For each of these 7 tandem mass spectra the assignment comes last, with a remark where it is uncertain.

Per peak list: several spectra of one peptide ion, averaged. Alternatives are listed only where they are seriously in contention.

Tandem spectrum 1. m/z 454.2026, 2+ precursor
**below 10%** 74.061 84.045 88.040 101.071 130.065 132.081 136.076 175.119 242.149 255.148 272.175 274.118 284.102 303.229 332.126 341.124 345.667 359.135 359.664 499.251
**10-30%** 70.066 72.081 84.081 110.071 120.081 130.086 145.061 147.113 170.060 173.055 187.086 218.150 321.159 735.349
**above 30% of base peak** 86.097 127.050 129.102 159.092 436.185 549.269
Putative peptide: GDWLDCAK
How sure: 99%
Molecular formula: C39H58N10O13S; Calculated monoisotopic mass: 906.3906 Da; Organism: Escherichia coli
Fragment ions:
| m/z | ion |
|---|---|
| 84.081 | immonium K-NH3 |
| 86.097 | immonium L/I |
| 88.040 | immonium D |
| 129.102 | y1-H2O |
| 130.086 | y1-NH3 |
| 145.061 | a2 |
| 147.113 | y1 |
| 159.092 | immonium W |
| 173.055 | b2 |
| 218.150 | y2 |
| 321.159 | y3 |
| 332.126 | int(LDC) |
| 341.124 | b3-H2O |
| 359.135 | b3 |
| 359.664 | y6-NH3^2 |
| 436.185 | y4 |
| 549.269 | y5 |
| 735.349 | y6 |

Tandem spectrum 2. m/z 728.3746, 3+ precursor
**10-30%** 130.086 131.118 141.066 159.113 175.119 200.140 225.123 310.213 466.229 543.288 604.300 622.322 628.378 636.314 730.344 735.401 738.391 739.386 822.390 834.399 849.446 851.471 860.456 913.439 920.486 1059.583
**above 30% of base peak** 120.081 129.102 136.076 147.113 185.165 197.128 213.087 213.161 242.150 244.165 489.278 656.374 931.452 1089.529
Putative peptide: IQITAHSPASADAANIEQAFK
How sure: 90%
Molecular formula: C95H151N27O32; Calculated monoisotopic mass: 2182.1018 Da; Organism: Escherichia coli
Fragment ions:
| m/z | ion |
|---|---|
| 120.081 | immonium F |
| 129.102 | y1-H2O |
| 130.086 | y1-NH3 |
| 147.113 | y1 |
| 225.123 | b2-NH3 |
| 242.150 | b2 |
| 604.300 | y5-H2O |
| 622.322 | y5 |
| 735.401 | y6 |
| 849.446 | y7 |
| 920.486 | y8 |
| 1089.529 | y10-NH3 |

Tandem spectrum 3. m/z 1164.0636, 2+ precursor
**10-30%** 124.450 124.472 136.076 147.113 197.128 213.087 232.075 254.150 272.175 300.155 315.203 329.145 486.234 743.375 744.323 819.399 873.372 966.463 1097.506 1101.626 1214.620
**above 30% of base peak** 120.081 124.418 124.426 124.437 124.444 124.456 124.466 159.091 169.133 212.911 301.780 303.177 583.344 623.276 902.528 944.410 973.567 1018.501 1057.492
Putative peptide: LDEHQPVFM(+15.99)PVGAFC(+57.02)PPLEK
How sure: 90%
Molecular formula: C106H159N25O30S2; Calculated monoisotopic mass: 2326.1126 Da; Organism: Escherichia coli
Fragment ions:
| m/z | ion |
|---|---|
| 120.081 | immonium F |
| 147.113 | y1 |
| 254.150 | int(PVG) |
| 583.344 | y5 |
| 623.276 | b5 |
| 743.375 | y6 |
| 819.399 | b7 |
| 966.463 | b8 |
| 1018.501 | y9 |
| 1214.620 | y11 |

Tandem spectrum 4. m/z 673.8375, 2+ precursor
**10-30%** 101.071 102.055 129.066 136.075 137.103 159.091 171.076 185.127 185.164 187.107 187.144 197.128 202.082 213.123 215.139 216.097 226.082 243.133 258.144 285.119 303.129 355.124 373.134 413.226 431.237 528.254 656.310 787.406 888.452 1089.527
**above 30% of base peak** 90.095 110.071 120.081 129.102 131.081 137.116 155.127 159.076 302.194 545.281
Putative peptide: TGVSNTLENEFK(+8.01)
How sure: 99%
Molecular formula: C51[13C]6H91N13[15N]2O22; Calculated monoisotopic mass: 1345.6605 Da; Organism: Escherichia coli
Fragment ions:
| m/z | ion |
|---|---|
| 102.055 | immonium E |
| 120.081 | immonium F |
| 131.081 | a2 |
| 137.116 | y1-H2O |
| 155.127 | y1 |
| 159.076 | b2 |
| 187.107 | int(VS) |
| 187.144 | int(TL-CO) |
| 197.128 | int(TL-H2O) |
| 202.082 | int(SN) |
| 215.139 | int(TL) |
| 216.097 | int(NT) |
| 243.133 | int(LE) |
| 258.144 | b3 |
| 285.119 | int(SNT-H2O) |
| 302.194 | y2 |
| 303.129 | int(SNT) |
| 355.124 | int(ENE-H2O) |
| 373.134 | int(ENE) |
| 413.226 | y3-H2O |
| 431.237 | y3 |
| 528.254 | y4-NH3 |
| 545.281 | y4 |
| 787.406 | y6 |
| 888.452 | y7 |
| 1089.527 | y9 |

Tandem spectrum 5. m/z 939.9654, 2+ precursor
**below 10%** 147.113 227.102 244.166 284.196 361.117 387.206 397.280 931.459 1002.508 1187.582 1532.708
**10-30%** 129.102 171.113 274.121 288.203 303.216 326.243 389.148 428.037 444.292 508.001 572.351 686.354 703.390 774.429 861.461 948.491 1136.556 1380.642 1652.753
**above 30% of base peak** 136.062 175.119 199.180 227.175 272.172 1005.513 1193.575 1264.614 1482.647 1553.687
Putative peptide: IIVACDAGMGSSAMGAGVLR
How sure: 99%
Molecular formula: C77H135N23O25S3; Calculated monoisotopic mass: 1877.9162 Da; Organism: Escherichia coli
Fragment ions:
| m/z | ion |
|---|---|
| 171.113 | int(VA) |
| 175.119 | y1 |
| 199.180 | a2 |
| 227.175 | b2 |
| 274.121 | int(VAC) |
| 284.196 | int(IVA) |
| 288.203 | y2 |
| 326.243 | b3 |
| 361.117 | int(ACDA) |
| 387.206 | int(IVAC) |
| 389.148 | int(VACD) |
| 397.280 | b4 |
| 444.292 | y4 |
| 572.351 | y6 |
| 686.354 | b7 |
| 703.390 | y7 |
| 774.429 | y8 |
| 861.461 | y9 |
| 948.491 | y10 |
| 1005.513 | y11 |
| 1136.556 | y12 |
| 1193.575 | y13 |
| 1264.614 | y14 |
| 1482.647 | y16 |
| 1553.687 | y17 |
| 1652.753 | y18 |

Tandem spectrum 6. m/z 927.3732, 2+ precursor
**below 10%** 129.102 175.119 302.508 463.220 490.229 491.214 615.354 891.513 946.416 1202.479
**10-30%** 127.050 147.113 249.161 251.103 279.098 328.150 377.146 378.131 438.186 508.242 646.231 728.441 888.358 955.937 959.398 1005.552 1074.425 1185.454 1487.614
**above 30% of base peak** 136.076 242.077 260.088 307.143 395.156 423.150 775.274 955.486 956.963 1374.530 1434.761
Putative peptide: GSDYIGDQDAIEYMC(+45.99)K
How sure: 60%
Fragment ions:
| m/z | ion |
|---|---|
| 127.050 | b2-H2O |
| 129.102 | y1-H2O |
| 136.076 | immonium Y |
| 147.113 | y1 |
| 242.077 | b3-H2O |
| 260.088 | b3 |
| 395.156 | a4 |
| 423.150 | b4 |

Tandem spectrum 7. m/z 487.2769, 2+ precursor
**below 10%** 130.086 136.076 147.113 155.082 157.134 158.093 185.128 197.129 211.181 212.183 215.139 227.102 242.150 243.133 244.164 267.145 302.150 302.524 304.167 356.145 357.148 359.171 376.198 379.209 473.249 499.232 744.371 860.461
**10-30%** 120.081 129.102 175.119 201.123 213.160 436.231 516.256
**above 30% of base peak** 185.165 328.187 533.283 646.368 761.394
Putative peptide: LVDLPGFGR
How sure: 99%
Molecular formula: C45H72N12O12; Calculated monoisotopic mass: 972.5393 Da; Organism: Escherichia coli
Fragment ions:
| m/z | ion |
|---|---|
| 120.081 | immonium F |
| 155.082 | int(PG) |
| 158.093 | y1-NH3 |
| 175.119 | y1 |
| 185.165 | a2 |
| 213.160 | b2 |
| 267.145 | y5^2 |
| 302.150 | int(PGF) |
| 328.187 | b3 |
| 359.171 | int(PGFG) |
| 379.209 | y3 |
| 436.231 | y4 |
| 516.256 | y5-NH3 |
| 533.283 | y5 |
| 646.368 | y6 |
| 744.371 | y7-NH3 |
| 761.394 | y7 |
| 860.461 | y8 |

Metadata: Source organism: Escherichia coli. Fragmentation was carried out by HCD.